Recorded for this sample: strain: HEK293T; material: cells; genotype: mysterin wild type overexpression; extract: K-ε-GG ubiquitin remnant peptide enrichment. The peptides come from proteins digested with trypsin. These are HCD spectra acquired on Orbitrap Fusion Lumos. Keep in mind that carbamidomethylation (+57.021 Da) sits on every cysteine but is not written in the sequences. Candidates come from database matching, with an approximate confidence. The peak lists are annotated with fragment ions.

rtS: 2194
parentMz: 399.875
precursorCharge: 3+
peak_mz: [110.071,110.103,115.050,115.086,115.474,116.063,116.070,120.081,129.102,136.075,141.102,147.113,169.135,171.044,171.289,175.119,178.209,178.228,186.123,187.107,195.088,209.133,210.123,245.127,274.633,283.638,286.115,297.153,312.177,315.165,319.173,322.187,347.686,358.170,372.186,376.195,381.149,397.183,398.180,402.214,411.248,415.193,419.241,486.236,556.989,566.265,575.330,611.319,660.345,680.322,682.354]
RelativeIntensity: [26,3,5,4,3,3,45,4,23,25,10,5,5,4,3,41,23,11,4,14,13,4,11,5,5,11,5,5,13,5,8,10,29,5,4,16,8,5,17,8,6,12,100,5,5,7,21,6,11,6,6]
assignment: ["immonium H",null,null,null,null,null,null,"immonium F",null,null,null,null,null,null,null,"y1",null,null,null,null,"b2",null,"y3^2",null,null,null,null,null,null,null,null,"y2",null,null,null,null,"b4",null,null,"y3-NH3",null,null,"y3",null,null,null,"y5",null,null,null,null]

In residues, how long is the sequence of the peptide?
10 residues in total.

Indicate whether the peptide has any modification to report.
Yes - a diglycine remnant of ubiquitin on K5.

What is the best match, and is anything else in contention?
{"HGGEK[GG]GVPFR": "almost certain"}

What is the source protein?
Transcription factor CP2-like protein 1 (TFCP2L1, Q9NZI6), residues 181 to 190; the same sequence is also encoded elsewhere (other genes: 2).

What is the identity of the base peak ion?
The ion y3 accounts for m/z 419.241: the last 3 residues (PFR), charge 1+.

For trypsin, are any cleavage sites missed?
None present.

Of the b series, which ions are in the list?
b2 and b4.